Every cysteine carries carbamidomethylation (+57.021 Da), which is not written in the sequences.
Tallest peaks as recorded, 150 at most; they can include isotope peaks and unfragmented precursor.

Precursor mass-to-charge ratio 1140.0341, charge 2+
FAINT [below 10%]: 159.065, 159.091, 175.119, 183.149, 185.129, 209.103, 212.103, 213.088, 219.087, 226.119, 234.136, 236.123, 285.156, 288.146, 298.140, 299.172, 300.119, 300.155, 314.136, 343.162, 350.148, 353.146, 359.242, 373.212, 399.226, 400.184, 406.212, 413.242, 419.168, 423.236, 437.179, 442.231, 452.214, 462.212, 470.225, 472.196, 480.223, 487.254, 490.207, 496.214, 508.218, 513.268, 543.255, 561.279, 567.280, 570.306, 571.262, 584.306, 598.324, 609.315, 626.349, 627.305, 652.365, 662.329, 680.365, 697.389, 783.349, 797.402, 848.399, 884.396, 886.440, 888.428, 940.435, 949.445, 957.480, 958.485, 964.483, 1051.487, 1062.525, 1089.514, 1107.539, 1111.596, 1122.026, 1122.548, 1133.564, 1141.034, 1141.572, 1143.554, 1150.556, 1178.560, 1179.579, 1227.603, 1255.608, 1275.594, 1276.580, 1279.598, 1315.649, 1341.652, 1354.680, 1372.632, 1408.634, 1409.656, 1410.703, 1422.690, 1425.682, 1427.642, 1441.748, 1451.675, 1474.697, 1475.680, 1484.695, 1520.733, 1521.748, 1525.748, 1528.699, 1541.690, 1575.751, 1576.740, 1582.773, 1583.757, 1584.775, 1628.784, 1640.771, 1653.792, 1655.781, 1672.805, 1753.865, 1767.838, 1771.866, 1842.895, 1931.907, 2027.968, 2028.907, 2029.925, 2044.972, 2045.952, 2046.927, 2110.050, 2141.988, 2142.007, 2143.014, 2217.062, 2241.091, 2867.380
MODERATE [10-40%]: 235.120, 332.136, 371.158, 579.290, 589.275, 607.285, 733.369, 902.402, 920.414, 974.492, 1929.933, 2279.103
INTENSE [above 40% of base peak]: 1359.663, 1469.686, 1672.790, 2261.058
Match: HPDSAVPTDPEALTDYFTFR (prob. 99%)
Mods: none; Molecular formula: C103H147N25O34; Mass error: -0.3 ppm; Share of listed intensity explained: 56%; Protein: Aminodeoxyfutalosine deaminase (add2, A0ABY3YY86); Protein positions: 59-78; Neutral mass: 2278.054 Da; Stretches of unproven order: P10-E11, T18-F19
Peak annotations:
175.12 → y1
185.13 → int AL
213.09 → int PD
235.12 → b2
236.12 → b2 isotope
298.14 → int PEA
300.12 → int PDS
314.14 → int PTD
332.14 → b3-H2O
350.15 → b3
371.16 → int PDSA
406.21 → y3-NH3
419.17 → b4-H2O
423.24 → y3
437.18 → b4
470.23 → int PDSAV
480.22 → a5
490.21 → b5-H2O
508.22 → b5
567.28 → int PDSAVP
570.31 → y4
579.29 → a6
589.28 → b6-H2O
607.29 → b6
627.31 → int PEALTD
733.37 → y5
848.40 → y6
886.44 → y15++
902.40 → b9-H2O
920.41 → b9
949.45 → y7
1062.53 → y8
1133.56 → y9
1341.65 → y11-H2O
1359.66 → y11
1474.70 → y12
1528.70 → b15-H2O
1575.75 → y13
1655.78 → y14-NH3
1672.79 → y14
1753.87 → y15-H2O
1771.87 → y15
1842.90 → y16
1929.93 → y17
2044.97 → y18
2142.01 → y19
2143.01 → y19 isotope

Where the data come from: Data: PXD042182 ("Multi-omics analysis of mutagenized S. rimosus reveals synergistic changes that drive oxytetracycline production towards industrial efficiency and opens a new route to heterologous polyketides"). The origin of the sample is Streptomyces rimosus subsp. rimosus. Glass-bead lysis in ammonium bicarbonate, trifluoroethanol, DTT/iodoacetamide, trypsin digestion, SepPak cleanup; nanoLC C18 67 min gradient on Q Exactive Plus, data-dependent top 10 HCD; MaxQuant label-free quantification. Sample conditions: material: cells. Digestion enzyme: trypsin. Note that fragments of known charge are reported as if singly charged.